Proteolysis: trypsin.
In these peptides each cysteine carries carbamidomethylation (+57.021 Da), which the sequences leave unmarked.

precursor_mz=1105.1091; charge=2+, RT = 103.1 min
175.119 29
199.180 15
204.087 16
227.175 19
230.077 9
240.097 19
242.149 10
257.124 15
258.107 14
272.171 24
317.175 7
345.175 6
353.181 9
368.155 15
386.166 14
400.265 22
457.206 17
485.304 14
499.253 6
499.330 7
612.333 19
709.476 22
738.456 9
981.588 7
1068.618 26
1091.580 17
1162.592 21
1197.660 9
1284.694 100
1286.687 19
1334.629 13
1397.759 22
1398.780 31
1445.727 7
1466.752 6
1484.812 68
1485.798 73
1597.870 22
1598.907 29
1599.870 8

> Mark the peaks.
175.119 [y1+ +R], 272.171 [y2+ +P], 400.265 [y3+ +K], 499.330 [y4+ +V], 709.476 [y6+ +PI], 981.588 [y9+ +TGN], 1068.618 [y10+ +S], 1197.660 [y11+ +E], 1284.694 [y12+ +S], 1397.759 [y13+ +I], 1484.812 [y14+ +S], 1597.870 [y15+ +L], 227.175 [b2+ +IL], 612.333 [b5+ +EQQ], 199.180 [a2+], 240.097 [int. EQ-H2O], 242.149 [int. QL], 257.124 [int. QQ], 258.107 [int. EQ], 368.155 [int. EQQ-H2O], 386.166 [int. EQQ], 499.253 [int. LEQQ]

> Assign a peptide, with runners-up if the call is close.
ILEQQLSISESTGNPIVKPR
Certainty: very high
Alternatives: none

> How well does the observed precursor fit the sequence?
The calculated m/z is 1105.1130, so the error is -3.5 ppm.